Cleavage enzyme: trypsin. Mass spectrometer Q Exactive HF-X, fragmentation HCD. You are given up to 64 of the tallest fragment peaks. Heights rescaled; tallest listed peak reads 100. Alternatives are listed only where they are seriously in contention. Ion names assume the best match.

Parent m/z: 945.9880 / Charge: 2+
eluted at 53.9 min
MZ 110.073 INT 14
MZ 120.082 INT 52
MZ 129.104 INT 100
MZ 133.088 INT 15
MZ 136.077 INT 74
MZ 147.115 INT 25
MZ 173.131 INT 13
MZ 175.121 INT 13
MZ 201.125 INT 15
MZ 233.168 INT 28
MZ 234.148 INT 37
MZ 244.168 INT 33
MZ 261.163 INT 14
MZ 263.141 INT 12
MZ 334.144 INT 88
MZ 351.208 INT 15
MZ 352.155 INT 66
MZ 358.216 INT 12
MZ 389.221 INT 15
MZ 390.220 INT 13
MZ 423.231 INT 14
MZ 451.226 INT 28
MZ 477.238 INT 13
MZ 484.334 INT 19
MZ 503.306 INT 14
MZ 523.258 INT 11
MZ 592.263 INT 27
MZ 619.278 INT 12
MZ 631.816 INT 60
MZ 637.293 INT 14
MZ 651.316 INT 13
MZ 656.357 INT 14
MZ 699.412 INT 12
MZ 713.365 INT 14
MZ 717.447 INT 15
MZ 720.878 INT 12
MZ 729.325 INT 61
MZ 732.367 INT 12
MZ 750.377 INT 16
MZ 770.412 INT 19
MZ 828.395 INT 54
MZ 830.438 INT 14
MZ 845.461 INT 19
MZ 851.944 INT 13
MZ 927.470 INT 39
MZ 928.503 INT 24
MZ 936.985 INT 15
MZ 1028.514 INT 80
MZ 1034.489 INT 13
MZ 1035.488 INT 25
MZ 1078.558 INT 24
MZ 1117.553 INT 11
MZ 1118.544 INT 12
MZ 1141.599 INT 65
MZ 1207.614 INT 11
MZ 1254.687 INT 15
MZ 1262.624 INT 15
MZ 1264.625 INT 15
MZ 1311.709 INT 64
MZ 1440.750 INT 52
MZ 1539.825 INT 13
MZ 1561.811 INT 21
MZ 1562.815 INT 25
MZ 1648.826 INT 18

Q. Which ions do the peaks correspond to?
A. y1 +K = 147.115, y2 +S = 234.148, y4 +QD = 477.238, y5 +D = 592.263, y6 +H = 729.325, y7 +V = 828.395, y8 +V = 927.470, y9 +T = 1028.514, y10 +L = 1141.599, y11 +L = 1254.687, y12 +G = 1311.709, y12^2+ = 656.357, y13 +E = 1440.750, y13^2+ = 720.878, y14 +V = 1539.825, y14^2+ = 770.412, y15^2+ +Y = 851.944, b3 +STY = 352.155, b4 +V = 451.226, b6 +EG = 637.293, b7 +L = 750.377, y1-H2O = 129.104, b3-H2O = 334.144, b6-H2O = 619.278, b7-H2O = 732.367, a4 = 423.231, parent-H2O^2+ = 936.985, TV-CO internal = 173.131, TV internal = 201.125, YV internal = 263.141, imm H = 110.073, imm Y = 136.077

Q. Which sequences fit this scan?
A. STYVEGLLTVVHDQDSK [0.99]

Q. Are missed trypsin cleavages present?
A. Zero missed sites.